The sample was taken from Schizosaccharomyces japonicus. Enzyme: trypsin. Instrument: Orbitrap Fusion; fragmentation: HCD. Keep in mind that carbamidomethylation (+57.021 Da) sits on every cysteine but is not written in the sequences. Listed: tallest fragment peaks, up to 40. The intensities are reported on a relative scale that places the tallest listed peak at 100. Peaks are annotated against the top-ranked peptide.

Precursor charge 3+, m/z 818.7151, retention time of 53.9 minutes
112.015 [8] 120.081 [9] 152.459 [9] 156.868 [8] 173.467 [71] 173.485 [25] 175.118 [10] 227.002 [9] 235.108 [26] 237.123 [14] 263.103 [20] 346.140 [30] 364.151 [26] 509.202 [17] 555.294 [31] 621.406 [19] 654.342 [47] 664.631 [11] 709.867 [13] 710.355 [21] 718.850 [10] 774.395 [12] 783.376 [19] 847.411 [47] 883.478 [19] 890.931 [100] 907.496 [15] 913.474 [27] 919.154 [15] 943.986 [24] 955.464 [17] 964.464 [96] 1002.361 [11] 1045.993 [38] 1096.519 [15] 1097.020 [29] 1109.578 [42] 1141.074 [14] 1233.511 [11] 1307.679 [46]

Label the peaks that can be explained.
y1 +R at 175.118 | y7 at 883.478 | y9 +PE at 1109.578 | y9^2 at 555.294 | y11 +PT at 1307.679 | y11^2 at 654.342 | y13^2 +EE at 783.376 | y15^2 +GA at 847.411 | y16^2 +S at 890.931 | y17^2 +F at 964.464 | y18^2 +Y at 1045.993 | y19^2 +T at 1096.519 | b2 +DF at 263.103 | b3 +T at 364.151 | y12-H2O^2 at 709.867 | y12-NH3^2 at 710.355 | y17-H2O^2 at 955.464 | b3-H2O at 346.140 | b4-H2O at 509.202 | a2 at 235.108 | imm F at 120.081 | y19^2 iso1 at 1097.020

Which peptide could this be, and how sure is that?
DFTYFSGAEEPTPEHIDMVLR (confidence 99%)

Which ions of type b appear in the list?
b2 and b3.

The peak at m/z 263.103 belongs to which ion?
m/z 263.103 corresponds to b2, i.e. the first 2 residues (DF), charge 1+.

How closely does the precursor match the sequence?
The calculated m/z equals 818.7143; accordingly, the error equals +1.0 ppm.